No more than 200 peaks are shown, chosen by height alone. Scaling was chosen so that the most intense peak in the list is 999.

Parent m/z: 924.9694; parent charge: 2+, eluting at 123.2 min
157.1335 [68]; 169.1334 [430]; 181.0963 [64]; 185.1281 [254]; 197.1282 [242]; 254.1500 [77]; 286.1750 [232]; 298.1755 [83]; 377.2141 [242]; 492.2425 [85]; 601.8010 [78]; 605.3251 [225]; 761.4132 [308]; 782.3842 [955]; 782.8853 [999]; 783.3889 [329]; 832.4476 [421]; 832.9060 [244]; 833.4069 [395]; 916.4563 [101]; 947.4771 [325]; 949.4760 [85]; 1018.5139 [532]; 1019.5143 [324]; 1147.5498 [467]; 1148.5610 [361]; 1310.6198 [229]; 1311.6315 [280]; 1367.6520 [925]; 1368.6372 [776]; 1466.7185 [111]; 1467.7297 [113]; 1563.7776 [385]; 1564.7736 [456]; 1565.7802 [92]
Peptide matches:
- IATPVGYEADAGVLDTTR - 99%
Calculated mass: 1847.9265 Da; Precursor mass error: -1.2 ppm; Matched intensity: 91%; Backbone bonds with an ion: 13 of 17; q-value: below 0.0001; Order not shown by the fragments: I1-A2, G12-V13, T16-R18
Fragment annotation: y3 +TTR (377.2141) | y4 +D (492.2425) | y5 +L (605.3251) | y7 +GV (761.4132) | y8 +A (832.4476) | y9 +D (947.4771) | y10 +A (1018.5139) | y11 +E (1147.5498) | y12 +Y (1310.6198) | y13 +G (1367.6520) | y14 +V (1466.7185) | y15 +P (1563.7776) | y15++ (782.3842) | y16++ +T (832.9060) | b2 +IA (185.1281) | b3 +T (286.1750) | a2 (157.1335) | prec-NH3++ (916.4563) | internal PV-CO (169.1334) | internal PV (197.1282) | internal PVG (254.1500) | internal TPV (298.1755) | y15++ iso1 (782.8853) | y15++ iso2 (783.3889) | y16++ iso1 (833.4069) | y10 iso1 (1019.5143) | y11 iso1 (1148.5610) | y12 iso1 (1311.6315) | y14 iso1 (1467.7297) | y15 iso1 (1564.7736) | y15 iso2 (1565.7802)

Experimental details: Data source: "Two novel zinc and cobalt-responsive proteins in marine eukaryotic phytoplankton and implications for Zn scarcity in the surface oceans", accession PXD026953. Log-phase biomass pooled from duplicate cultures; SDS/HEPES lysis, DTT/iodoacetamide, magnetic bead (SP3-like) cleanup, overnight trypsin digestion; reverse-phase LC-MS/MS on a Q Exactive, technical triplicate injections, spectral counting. The sample: organism: Thalassiosira pseudonana; strain: CCMP1335; material: whole cells; treatment: zinc added (no cobalt); time: log phase; medium: EDTA-buffered trace metal seawater medium. The protein sample was treated with trypsin for digestion. The instrument was Q Exactive.